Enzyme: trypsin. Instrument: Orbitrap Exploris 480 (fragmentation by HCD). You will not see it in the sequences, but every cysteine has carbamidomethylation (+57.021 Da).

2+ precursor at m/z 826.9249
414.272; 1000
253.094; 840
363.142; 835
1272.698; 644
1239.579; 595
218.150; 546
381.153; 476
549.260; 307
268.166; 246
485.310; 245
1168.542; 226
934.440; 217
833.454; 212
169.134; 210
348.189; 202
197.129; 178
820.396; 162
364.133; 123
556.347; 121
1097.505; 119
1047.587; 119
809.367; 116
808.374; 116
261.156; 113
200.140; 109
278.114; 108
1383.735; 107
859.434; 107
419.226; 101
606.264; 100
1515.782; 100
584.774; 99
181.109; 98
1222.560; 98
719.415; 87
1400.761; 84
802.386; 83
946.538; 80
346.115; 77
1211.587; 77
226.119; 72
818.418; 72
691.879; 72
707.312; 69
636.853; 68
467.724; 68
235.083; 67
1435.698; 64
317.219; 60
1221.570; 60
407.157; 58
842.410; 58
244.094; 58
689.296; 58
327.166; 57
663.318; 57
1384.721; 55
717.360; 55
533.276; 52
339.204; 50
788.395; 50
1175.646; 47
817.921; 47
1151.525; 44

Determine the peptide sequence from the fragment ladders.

With a charge of 2+, the precursor at m/z 826.9249 amounts to 1651.835 Da as a neutral molecule.

y fragments, read from the C-terminus, starting with one water and one proton (19.018):
y2 218.150: +199.132 = possibly A + K
y3 317.219: +99.069 = V
y4 414.272: +97.053 = P
y5 485.310: +71.038 = A
y6 556.347: +71.037 = A
y7 719.415: +163.068 = Y
y8 833.454: +114.039 = N
y9 946.538: +113.084 = L/I
y10 1047.587: +101.049 = T
y11 1175.646: +128.059 = Q
y12 1272.698: +97.052 = P
y13 1400.761: +128.063 = Q
y14 1515.782: +115.021 = D
From the end of the y ladder to the whole peptide (MH+): 137.06 = H

From a start of one proton (1.007), the b ions read from the N-terminal end:
b2 253.094: +252.087 = possibly D + H
b3 381.153: +128.059 = Q
b5 606.264: +225.111 = possibly P + Q
b6 707.312: +101.048 = T
b7 820.396: +113.084 = L/I
b8 934.440: +114.044 = N
b9 1097.505: +163.065 = Y
b10 1168.542: +71.037 = A
b11 1239.579: +71.037 = A
b13 1435.698: +196.119 = possibly P + V
Gap from the last b ion to MH+ - H2O: 199.13 = possibly A + K

From these steps alone: HDQPQTLNYAAPV[199.132 Da]. L is written for L/I.

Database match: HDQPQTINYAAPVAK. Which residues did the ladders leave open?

199.132: AK, 199.132 by calculation
Its calculated mass is 1651.832 Da, and the precursor gives 1651.835.

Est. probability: 0.99
Matched peaks: 169.134 [int. PV-CO]; 197.129 [int. PV]; 200.140 [y2-H2O]; 218.150 [y2]; 226.119 [int. QP]; 235.083 [b2-H2O]; 244.094 [int. DQ]; 253.094 [b2]; 268.166 [int. APV]; 278.114 [int. NY]; 317.219 [y3]; 327.166 [int. PQT]; 339.204 [int. AAPV]; 363.142 [b3-H2O]; 381.153 [b3]; 414.272 [y4]; 467.724 [b8++]; 485.310 [y5]; 549.260 [b9++]; 556.347 [y6]; 584.774 [b10++]; 606.264 [b5]; 636.853 [y12++]; 689.296 [b6-H2O]; 691.879 [y13-H2O++]; 707.312 [b6]; 717.360 [int. PQTINY]; 719.415 [y7]; 802.386 [b7-H2O]; 817.921 [prec-H2O++]; 818.418 [prec-NH3++]; 820.396 [b7]; 833.454 [y8]; 934.440 [b8]; 946.538 [y9]; 1047.587 [y10]; 1097.505 [b9]; 1151.525 [b10-NH3]; 1168.542 [b10]; 1175.646 [y11]; 1211.587 [a11]; 1221.570 [b11-H2O]; 1222.560 [b11-NH3]; 1239.579 [b11]; 1272.698 [y12]; 1383.735 [y13-NH3]; 1400.761 [y13]; 1435.698 [b13]; 1515.782 [y14]